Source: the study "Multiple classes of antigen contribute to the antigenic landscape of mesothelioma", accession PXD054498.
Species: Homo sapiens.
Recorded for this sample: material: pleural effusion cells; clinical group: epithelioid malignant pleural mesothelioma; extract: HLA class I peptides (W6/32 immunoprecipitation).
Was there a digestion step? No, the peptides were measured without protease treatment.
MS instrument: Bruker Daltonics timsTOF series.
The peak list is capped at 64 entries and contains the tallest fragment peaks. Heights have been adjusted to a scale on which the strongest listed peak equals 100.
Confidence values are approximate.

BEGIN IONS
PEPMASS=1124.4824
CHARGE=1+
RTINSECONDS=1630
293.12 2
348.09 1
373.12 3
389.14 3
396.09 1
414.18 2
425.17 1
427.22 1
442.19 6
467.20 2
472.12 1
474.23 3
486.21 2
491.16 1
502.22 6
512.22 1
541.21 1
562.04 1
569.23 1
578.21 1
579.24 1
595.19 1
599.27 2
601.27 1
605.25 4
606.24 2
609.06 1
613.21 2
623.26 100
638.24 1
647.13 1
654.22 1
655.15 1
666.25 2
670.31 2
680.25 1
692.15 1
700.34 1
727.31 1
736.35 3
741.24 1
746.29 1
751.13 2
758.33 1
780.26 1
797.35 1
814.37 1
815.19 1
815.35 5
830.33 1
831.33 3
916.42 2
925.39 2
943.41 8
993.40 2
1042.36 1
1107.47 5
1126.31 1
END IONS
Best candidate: WSDIPTDQY [confident, 99%]
Mods: none; Molecular formula: C51H69N11O18; Calculated monoisotopic mass: 1123.4822 Da; Bonds covered: 6 of 8; Organism: Homo sapiens
Interpreted peaks: 425.17 -> y3; 623.26 -> y5; 736.35 -> y6; 389.14 -> b3; 502.22 -> b4; 599.27 -> b5; 700.34 -> b6; 815.35 -> b7; 943.41 -> b8; 605.25 -> y5-H2O; 606.24 -> y5-NH3; 797.35 -> b7-H2O; 925.39 -> b8-H2O; 474.23 -> a4; 1107.47 -> parent-NH3; 427.22 -> int DIPT; 442.19 -> int PTDQ